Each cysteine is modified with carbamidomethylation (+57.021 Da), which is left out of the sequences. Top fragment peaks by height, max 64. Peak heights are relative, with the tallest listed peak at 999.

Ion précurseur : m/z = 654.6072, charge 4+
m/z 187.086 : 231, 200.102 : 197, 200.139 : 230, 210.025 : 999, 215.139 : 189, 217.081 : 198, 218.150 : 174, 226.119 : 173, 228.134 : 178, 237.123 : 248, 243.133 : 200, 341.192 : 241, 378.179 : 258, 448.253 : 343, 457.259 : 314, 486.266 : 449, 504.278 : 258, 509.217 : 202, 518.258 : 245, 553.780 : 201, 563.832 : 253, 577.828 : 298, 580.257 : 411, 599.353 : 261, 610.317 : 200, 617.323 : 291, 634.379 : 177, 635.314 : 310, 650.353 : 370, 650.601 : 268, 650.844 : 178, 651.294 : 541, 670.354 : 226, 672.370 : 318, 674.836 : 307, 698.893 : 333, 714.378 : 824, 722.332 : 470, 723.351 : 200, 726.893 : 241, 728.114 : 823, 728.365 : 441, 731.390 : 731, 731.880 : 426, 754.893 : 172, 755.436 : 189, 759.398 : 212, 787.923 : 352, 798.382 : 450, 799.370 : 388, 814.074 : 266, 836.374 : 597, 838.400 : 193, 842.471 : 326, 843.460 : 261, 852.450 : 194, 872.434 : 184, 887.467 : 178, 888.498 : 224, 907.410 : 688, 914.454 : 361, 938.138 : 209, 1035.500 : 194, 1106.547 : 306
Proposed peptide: RLTDLDKAQLLEIAKANAAAMCAK, 0.99
PTMs: only the fixed ones
Calculated mass: 2614.3935 Da
Mass error: +2.4 ppm
Bond coverage: 19 of 23
Species: Mus musculus
Residues the ladder does not order: R1-D4, A23-K24
Ion assignments: 714.38 [b6] | 731.39 [y14++] | 907.41 [y9] | 836.37 [y8] | 651.29 [y6] | 722.33 [y7] | 486.27 [b4] | 731.88 [y14++ 13C] | 580.26 [y5] | 650.35 [p-NH3++++] | 787.92 [y15++] | 448.25 [b8-H2O++] | 698.89 [b12++] | 842.47 [b7] | 457.26 [b8++] | 674.84 [y13++] | 1106.55 [y11] | 577.83 [b10++] | 650.60 [p-NH3++++ 13C] | 599.35 [b5] | 843.46 [b7 13C] | 378.18 [y3] | 518.26 [y10++] | 200.14 [y2-H2O] | 509.22 [y4] | 553.78 [y11++] | 243.13 [LE internal] | 610.32 [y12++] | 217.08 [TD internal] | 200.10 [AQ internal] | 1035.50 [y10] | 755.44 [b13++] | 215.14 [LT internal] | 650.84 [p-NH3++++ 13C2] | 887.47 [y17++] | 634.38 [b11++] | 218.15 [y2]

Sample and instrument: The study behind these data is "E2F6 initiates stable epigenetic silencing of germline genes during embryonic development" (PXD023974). The sample was prepared from Mus musculus. Sample conditions: strain: E14TG2a embryonic stem cells; material: nuclear extract; genotype: 3xHA-E2F6 expressing; treatment: anti-HA immunoprecipitation. Acquired on Q Exactive Plus.